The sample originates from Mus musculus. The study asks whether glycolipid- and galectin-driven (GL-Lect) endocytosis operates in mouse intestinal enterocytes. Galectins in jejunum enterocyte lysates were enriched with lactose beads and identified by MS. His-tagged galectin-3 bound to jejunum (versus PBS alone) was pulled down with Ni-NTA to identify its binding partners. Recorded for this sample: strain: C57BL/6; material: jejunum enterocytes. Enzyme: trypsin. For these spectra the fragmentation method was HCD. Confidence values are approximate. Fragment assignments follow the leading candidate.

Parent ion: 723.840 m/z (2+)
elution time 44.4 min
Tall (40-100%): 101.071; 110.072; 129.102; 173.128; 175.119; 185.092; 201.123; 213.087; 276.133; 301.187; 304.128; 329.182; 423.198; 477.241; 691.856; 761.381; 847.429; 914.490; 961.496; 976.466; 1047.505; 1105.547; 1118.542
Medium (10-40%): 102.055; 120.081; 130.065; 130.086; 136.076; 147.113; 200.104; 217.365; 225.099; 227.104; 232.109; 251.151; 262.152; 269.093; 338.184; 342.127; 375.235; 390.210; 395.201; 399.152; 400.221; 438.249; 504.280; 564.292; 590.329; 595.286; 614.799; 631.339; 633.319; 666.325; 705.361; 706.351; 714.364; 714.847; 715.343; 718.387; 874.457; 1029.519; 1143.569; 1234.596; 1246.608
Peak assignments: 175.12 is y1 | 375.24 is y3 | 504.28 is y4 | 633.32 is y5 | 761.38 is y6 | 874.46 is y7 | 961.50 is y8 | 1105.55 is y10 | 1234.60 is y11 | 666.33 is y12++ | 213.09 is b2 | 342.13 is b3 | 399.15 is b4 | 185.09 is a2 | 329.18 is internal-SLQ | 101.07 is imm(Q) | 102.06 is imm(E)
Best candidate: DPEGSSLQEESLR
Confidence: 99%
Elemental formula: C58H95N17O26; Bonds covered: 11 of 12; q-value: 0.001; Observed mass: 1445.665 Da